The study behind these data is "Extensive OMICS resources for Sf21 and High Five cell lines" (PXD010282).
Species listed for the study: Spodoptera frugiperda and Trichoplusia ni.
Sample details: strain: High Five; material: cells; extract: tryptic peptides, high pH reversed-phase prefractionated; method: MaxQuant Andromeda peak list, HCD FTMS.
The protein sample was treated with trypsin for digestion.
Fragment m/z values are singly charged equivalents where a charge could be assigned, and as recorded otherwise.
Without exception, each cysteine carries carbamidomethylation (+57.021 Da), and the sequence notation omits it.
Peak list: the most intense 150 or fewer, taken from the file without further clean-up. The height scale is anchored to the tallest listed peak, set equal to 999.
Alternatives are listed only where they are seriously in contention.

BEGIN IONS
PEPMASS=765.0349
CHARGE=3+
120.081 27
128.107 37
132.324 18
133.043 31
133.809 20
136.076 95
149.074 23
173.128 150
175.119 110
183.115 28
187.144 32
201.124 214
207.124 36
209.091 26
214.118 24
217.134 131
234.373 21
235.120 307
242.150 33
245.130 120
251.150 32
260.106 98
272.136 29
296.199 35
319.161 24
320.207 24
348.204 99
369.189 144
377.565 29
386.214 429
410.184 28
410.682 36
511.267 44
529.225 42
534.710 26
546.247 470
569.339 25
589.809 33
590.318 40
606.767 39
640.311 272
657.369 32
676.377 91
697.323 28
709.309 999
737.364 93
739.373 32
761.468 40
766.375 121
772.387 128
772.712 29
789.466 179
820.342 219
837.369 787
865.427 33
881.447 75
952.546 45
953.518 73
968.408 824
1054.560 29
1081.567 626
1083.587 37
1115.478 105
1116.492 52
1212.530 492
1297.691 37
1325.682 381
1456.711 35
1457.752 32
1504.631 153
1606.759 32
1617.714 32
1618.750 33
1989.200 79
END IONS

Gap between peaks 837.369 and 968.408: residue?
A gap of 131.039 fits methionine (M), residue mass 131.040.

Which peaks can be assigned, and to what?
175.12 y1; 386.21 y3; 546.25 y4; 709.31 y5; 837.37 y6; 968.41 y7; 1115.48 y8; 1212.53 y9; 606.77 y9²⁺; 1504.63 y11; 1617.71 y12; 201.12 b2; 676.38 b6; 789.47 b7; 1081.57 b9; 589.81 b10²⁺; 1325.68 b11; 1456.71 b12; 272.14 y2-NH3; 369.19 y3-NH3; 529.23 y4-NH3; 820.34 y6-NH3; 183.12 b2-H2O; 296.20 b3-H2O; 865.43 b14-H2O²⁺; 173.13 a2; 761.47 a7; 1297.69 a11; 207.12 internal-PH-CO; 217.13 internal-PF-CO; 235.12 internal-PH; 242.15 internal-LQ; 245.13 internal-PF; 251.15 internal-HI; 260.11 internal-MQ; 348.20 internal-PHI; 511.27 internal-PHIY; 640.31 internal-PHIYE; 737.36 internal-PHIYEP; 120.08 immonium F; 133.04 immonium C(cam); 136.08 immonium Y

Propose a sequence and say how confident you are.
VTLQPHIYEPFMQYCPNR - secure

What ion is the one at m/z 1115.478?
m/z 1115.478 = y8; the last 8 residues (FMQYCPNR), charge 1+.

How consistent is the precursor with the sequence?
+0.4 ppm, based on a calculated m/z of 765.0346.

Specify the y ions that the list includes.
y1, y3, y4, y5, y6, y7, y8, y9, y11 and y12.